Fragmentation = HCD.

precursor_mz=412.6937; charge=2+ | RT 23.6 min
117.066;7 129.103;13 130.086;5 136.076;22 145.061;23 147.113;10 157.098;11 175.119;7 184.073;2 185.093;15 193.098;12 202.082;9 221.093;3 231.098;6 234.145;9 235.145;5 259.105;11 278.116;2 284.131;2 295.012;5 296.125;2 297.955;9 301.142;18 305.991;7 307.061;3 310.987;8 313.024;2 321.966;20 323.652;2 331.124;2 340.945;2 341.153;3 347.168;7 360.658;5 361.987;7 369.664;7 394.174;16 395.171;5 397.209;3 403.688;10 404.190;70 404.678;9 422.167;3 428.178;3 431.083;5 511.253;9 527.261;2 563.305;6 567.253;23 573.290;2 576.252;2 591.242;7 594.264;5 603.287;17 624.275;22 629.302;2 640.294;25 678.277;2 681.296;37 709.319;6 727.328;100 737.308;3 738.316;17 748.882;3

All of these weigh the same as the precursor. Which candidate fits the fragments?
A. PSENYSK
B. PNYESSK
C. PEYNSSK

Result: A, PSENYSK. A count of matched b and y ions gives 10 for A, 5 for B and 5 for C.

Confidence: firm
Explained peaks:
y1-H2O 129.103
y1-NH3 130.086
Imm-Y 136.076
y1 147.113
a2 157.098
b2 185.093
y2 234.145
b3-H2O 296.125
int SEN 331.124
y3 397.209
p-H2O(2+) 403.688
b4 428.178
y4 511.253
b5 591.242
y5 640.294
b6 678.277
y6-H2O 709.319
y6 727.328